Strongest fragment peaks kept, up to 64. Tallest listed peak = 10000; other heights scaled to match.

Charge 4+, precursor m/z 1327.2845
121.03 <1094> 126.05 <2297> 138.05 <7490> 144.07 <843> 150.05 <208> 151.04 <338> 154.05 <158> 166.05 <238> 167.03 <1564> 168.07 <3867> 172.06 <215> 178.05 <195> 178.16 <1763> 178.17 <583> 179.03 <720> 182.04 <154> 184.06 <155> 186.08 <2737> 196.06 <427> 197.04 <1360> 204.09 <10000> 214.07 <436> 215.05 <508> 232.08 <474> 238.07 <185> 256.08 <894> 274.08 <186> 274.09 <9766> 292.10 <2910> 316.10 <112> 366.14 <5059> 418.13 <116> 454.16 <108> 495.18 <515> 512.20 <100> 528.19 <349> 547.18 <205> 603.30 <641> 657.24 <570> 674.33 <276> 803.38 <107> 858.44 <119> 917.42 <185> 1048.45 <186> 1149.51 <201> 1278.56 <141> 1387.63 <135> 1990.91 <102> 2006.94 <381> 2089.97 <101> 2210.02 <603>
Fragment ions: 603.30 is y5; 674.33 is y6 +A; 803.38 is y7 +E; 917.42 is y8 +N; 1048.45 is y9 +M; 1149.51 is y10 +T; 1278.56 is y11 +E; 858.44 is b8; 1387.63 is b13-NH3; 138.05 is oxonium HexNAc fragment; 144.07 is oxonium HexNAc fragment; 168.07 is oxonium HexNAc-2H2O; 186.08 is oxonium HexNAc-H2O; 204.09 is oxonium HexNAc; 274.09 is oxonium NeuAc-H2O; 292.10 is oxonium NeuAc; 366.14 is oxonium HexHexNAc; 512.20 is oxonium HexHexNAcFuc; 528.19 is oxonium Hex2HexNAc; 657.24 is oxonium HexHexNAcNeuAc; 2006.94 is Y0; 2210.02 is Y1
Hits:
  AVISMLN(HexNAc5Hex6Fuc1NeuAc4)ETMNEAPEETK picked at isotope +1 - 0.90
Theoretical neutral mass: 5304.0870 Da
Backbone bonds with an ion: 7 of 17
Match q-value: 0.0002
Source protein: Excitatory amino acid transporter 2 (Slc1a2, P43006)
Protein positions: 209-226
Taxon: Mus musculus
Residues whose order the peaks leave open: A1-N7, P14-K18

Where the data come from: Conditions of this sample: organism: Mus musculus; material: brain; treatment: untreated; extract: C18 desalting, MAX then HILIC glycopeptide enrichment. Digested with trypsin. Data were collected with HCD fragmentation on Orbitrap Fusion Lumos.